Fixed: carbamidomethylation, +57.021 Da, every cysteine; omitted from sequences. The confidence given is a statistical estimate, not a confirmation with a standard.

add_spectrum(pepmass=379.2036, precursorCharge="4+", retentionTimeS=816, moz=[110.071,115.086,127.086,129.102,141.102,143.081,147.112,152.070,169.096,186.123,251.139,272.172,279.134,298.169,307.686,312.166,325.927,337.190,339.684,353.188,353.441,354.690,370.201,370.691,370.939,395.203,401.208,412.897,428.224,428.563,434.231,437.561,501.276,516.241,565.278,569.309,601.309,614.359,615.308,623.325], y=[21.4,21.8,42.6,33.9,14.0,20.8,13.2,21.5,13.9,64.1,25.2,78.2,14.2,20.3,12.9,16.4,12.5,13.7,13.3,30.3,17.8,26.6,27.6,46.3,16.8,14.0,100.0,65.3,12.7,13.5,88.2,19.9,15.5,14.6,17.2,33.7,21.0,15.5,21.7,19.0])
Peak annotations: 147.112 (y(1) +K), 565.278 (y(4) +DRM(ox)), 339.684 (y(5)(2+) +L), 601.309 (y(9)(2+)), 401.208 (y(9)(3+)), 434.231 (y(10)(3+) +V), 325.927 (y(10)(4+)), 129.102 (y(1)-H2O), 501.276 (y(4)-CH4SO), 614.359 (y(5)-CH4SO), 307.686 (y(5)-CH4SO(2+)), 569.309 (y(9)-CH4SO(2+)), 186.123 (a(2)), 110.071 (immonium H)
Proposed peptide: NVVTREHLDRM(ox)K
Assignment confidence: 0.90
Other candidates: none in contention
PTMs: oxidation on M11
Elemental formula: C62H108N22O20S
Monoisotopic mass: 1512.7831 Da
Precursor mass error: +1.4 ppm
Explained intensity: 42%
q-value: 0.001
Measured neutral mass: 1512.785 Da
Order taken from the database: N1-V2, T4-H7, D9-M11

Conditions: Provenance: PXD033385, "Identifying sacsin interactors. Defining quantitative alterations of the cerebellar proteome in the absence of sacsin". Organisms in this study: Homo sapiens and Mus musculus. The proteins had been digested by trypsin. How were the ions fragmented? By HCD.